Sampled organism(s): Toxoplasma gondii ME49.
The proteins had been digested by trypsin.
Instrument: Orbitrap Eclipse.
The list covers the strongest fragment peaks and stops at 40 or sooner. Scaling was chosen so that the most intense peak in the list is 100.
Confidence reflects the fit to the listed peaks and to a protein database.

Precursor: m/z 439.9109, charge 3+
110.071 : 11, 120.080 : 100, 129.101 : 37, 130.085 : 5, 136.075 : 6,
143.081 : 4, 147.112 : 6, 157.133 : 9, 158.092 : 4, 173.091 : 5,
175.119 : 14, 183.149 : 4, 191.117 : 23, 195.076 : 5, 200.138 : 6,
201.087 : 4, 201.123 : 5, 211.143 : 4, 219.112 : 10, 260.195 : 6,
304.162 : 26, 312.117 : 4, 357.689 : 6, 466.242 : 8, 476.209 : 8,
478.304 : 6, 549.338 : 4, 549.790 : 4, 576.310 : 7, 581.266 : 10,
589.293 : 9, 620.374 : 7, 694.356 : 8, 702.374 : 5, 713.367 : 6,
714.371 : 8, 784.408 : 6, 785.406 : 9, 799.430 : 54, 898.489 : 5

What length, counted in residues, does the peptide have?
12 amino acid residues.

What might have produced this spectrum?
1. FATAKPLLGDER: 99%

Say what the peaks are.
120.08 = immonium F, 799.43 = y7, 304.16 = y2, 191.12 = a2, 175.12 = y1, 219.11 = b2, 589.29 = y5, 476.21 = y4, 200.14 = int(AK), 702.37 = y6, 173.09 = int(AT), 211.14 = int(PL), 158.09 = y1-NH3, 183.15 = int(PL-CO)